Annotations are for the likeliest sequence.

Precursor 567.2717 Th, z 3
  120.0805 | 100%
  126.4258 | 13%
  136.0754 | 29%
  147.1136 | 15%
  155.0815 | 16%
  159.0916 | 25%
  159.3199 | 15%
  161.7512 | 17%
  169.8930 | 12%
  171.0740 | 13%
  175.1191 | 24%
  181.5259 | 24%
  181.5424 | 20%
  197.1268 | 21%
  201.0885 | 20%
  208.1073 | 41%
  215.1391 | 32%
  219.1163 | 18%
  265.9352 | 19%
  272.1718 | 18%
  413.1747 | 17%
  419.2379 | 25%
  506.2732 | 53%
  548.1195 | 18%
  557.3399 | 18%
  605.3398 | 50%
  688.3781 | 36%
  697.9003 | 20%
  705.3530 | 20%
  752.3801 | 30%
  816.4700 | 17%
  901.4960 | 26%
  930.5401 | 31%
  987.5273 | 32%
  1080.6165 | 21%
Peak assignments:
  175.12 y_1 +R
  272.17 y_2 +P
  419.24 y_3 +F
  506.27 y_4 +S
  605.34 y_5 +V
  752.38 y_6 +M(+15.99)
  688.38 y_6-CH4SO
  901.50 y_9-CH4SO
  215.14 a_2
  120.08 imm(F)
  136.08 imm(Y)
Best candidate: EIAEEYGGVM(+15.99)VSFPR, highly likely
Precursor mass error: +0.6 ppm
Explained intensity: 47%
Cleavages seen: 6 of 14
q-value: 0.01

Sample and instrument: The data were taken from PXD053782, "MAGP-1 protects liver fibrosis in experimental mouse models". organism=Mus musculus. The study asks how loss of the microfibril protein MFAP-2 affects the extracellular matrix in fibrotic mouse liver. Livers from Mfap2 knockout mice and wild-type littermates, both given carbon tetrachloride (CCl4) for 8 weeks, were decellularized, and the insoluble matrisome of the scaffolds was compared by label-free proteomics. Sample details: material: liver extracellular matrix scaffold; genotype: wild type (Mfap2+/+ littermate); treatment: carbon tetrachloride (CCl4) injection; time: 8 weeks of CCl4; extract: decellularized insoluble matrix, in-solution digest. Cleaved with trypsin. MS2 spectra: HCD, acquired on LTQ Orbitrap Elite.